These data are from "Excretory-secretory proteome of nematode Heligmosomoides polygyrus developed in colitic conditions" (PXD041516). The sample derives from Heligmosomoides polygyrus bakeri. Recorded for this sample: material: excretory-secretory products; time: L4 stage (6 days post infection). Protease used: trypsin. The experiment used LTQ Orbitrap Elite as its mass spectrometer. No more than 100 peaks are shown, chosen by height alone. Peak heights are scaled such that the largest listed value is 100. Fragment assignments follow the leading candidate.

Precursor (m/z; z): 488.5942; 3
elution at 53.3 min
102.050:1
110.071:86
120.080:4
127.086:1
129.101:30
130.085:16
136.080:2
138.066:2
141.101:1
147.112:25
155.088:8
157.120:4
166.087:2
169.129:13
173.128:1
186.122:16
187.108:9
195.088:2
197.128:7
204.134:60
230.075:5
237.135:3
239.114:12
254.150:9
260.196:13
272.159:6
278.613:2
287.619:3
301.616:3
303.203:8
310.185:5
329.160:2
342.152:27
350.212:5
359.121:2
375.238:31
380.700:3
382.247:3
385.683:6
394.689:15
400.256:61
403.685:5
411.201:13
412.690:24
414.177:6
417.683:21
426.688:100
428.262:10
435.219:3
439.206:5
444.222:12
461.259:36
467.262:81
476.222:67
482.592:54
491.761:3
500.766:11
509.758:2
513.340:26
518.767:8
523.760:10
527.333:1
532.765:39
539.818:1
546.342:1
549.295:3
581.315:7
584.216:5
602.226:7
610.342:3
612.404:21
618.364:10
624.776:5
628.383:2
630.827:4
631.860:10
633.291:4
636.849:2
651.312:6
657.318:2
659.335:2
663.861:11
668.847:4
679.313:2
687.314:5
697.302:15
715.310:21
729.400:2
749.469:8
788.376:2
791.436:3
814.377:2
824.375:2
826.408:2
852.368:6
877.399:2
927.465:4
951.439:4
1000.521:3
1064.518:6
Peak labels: 110.071 [imm. H], 129.101 [y1-H2O], 130.085 [y1-NH3], 147.112 [y1], 186.122 [y2-H2O], 187.108 [y2-NH3], 197.128 [internal PV], 204.134 [y2], 237.135 [internal HV], 239.114 [b2], 254.150 [internal PVG], 301.616 [b5 2+], 303.203 [y3], 375.238 [y7 2+], 382.247 [y4-H2O], 400.256 [y4], 417.683 [b7-H2O 2+], 426.688 [b7 2+], 467.262 [p-CH4SO 3+], 476.222 [b8 2+], 482.592 [p-H2O 3+], 513.340 [y5], 523.760 [b9-H2O 2+], 532.765 [b9 2+], 539.818 [y10 2+], 584.216 [b5-H2O], 602.226 [b5], 612.404 [y6], 630.827 [b11 2+], 631.860 [y12-CH4SO 2+], 651.312 [b6-CH4SO], 659.335 [b12 2+], 663.861 [y12 2+], 687.314 [a6], 697.302 [b6-H2O], 715.310 [b6], 749.469 [y7], 824.375 [a7], 852.368 [b7], 951.439 [b8], 1000.521 [b9-CH4SO], 1064.518 [b9]
Proposed sequence: HTM[+15.9949]ESLHVIPVGK (0.99)
Mods: oxidation on M3
Elemental formula: C64H106N18O19S
Theoretical neutral mass: 1462.7602 Da
Error: +0.4 ppm
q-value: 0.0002
Measured neutral mass: 1462.761 Da
Order not fixed by the main ion series: E4-S5